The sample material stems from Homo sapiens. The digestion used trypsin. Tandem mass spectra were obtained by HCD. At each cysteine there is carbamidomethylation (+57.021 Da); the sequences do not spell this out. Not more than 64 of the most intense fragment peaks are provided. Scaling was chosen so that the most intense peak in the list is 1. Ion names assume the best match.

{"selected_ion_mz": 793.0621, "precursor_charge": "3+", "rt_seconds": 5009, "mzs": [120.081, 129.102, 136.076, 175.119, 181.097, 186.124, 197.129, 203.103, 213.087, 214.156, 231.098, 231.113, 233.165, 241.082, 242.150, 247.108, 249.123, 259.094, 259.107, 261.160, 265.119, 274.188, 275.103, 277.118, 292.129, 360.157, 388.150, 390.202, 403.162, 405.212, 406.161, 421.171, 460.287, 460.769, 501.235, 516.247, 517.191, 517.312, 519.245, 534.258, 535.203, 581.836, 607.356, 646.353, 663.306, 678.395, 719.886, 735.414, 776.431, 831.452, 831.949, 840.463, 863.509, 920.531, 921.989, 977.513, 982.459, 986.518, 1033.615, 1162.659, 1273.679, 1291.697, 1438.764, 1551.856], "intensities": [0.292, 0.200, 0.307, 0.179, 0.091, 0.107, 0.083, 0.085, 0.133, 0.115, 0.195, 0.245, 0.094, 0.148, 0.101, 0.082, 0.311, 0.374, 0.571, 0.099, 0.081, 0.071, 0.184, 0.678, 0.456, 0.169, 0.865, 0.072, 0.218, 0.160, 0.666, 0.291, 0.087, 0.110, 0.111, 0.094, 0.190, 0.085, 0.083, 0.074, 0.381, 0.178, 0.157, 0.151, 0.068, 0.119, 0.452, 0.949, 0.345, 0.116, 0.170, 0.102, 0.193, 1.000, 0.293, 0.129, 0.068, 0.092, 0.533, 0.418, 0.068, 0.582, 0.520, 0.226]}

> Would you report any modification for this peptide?
Yes, it is modified: acetylation on the N-terminus.

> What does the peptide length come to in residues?
It contains 20 residues.

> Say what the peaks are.
- y1, 175.12
- y2, 274.19
- y4, 460.29
- y5, 607.36
- y6, 678.40
- y7, 735.41
- y8, 863.51
- y9, 920.53
- y9++, 460.77
- y10, 1033.62
- y10++, 517.31
- y11, 1162.66
- y11++, 581.84
- y12, 1291.70
- y12++, 646.35
- y13, 1438.76
- y13++, 719.89
- y14, 1551.86
- y14++, 776.43
- y15++, 840.46
- y16++, 921.99
- y17++, 986.52
- b3, 406.16
- b4, 535.20
- y12-H2O, 1273.68
- y15-H2O++, 831.45
- y15-NH3++, 831.95
- y17-H2O++, 977.51
- b3-H2O, 388.15
- b4-H2O, 517.19
- int. GK, 186.12
- int. QL-CO, 214.16
- int. EE-CO, 231.10
- int. LF-CO, 233.17
- int. EE-H2O, 241.08
- int. QL, 242.15
- int. FE-CO, 249.12
- int. EE, 259.09
- int. FE-H2O, 259.11
- int. LF, 261.16
- int. FE, 277.12
- int. YQ, 292.13
- int. LFE, 390.20
- int. EYQ-H2O, 403.16
- int. YQL, 405.21
- int. EYQ, 421.17
- int. LFEE, 519.25
- int. EYQL, 534.26
- immonium F, 120.08
- immonium Y, 136.08

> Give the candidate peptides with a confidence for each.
{"(ac)-FTDEYQLFEELGKGAFSVVR": 0.99}

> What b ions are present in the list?
b3 and b4.

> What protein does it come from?
Calcium/calmodulin-dependent protein kinase type II subunit delta (CAMK2D, Q13557), residues 10 to 29.

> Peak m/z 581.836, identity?
The peak at m/z 581.836 is y11++: the last 11 residues (ELGKGAFSVVR), charge 2+.

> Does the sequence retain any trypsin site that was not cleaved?
Yes, 1: after K13.